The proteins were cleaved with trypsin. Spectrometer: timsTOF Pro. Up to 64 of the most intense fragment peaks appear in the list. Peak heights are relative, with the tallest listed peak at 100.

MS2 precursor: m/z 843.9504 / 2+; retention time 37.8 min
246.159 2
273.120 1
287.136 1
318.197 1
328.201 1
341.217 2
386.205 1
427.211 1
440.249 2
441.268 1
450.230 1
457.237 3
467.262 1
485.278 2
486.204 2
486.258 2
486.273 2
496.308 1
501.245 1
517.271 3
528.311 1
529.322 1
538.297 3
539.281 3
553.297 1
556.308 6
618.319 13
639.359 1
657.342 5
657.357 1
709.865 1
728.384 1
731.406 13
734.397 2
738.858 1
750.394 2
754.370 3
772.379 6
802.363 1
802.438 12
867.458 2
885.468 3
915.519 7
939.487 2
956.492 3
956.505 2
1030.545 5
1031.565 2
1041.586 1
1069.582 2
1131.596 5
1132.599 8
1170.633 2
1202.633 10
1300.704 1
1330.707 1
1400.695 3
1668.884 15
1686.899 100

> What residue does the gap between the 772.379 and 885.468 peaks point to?
The spacing comes out at 113.089. That corresponds to leucine or isoleucine (L/I), residue mass 113.084.

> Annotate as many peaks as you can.
246.16 = y2+; 287.14 = internal SQA; 386.21 = internal VSQA; 467.26 = b5-H2O+; 485.28 = b5+; 517.27 = y5+; 528.31 = a6+; 538.30 = b6-H2O+; 539.28 = b6-NH3+; 556.31 = b6+; 618.32 = y6+; 657.34 = y13-NH3++; 657.36 = b7+; 731.41 = y7+; 750.39 = y15-NH3++; 754.37 = b8-H2O+; 772.38 = b8+; 802.44 = y8+; 867.46 = b9-H2O+; 885.47 = b9+; 915.52 = y9+; 939.49 = b10-NH3+; 956.51 = b10+; 1030.55 = y10+; 1041.59 = a11+; 1069.58 = b11+; 1131.60 = y11+; 1170.63 = b12+; 1202.63 = y12+; 1330.71 = y13+; 1400.70 = y14-NH3+; 1686.90 = prec+

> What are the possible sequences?
- LGVSQATDLALTEAAAR, confident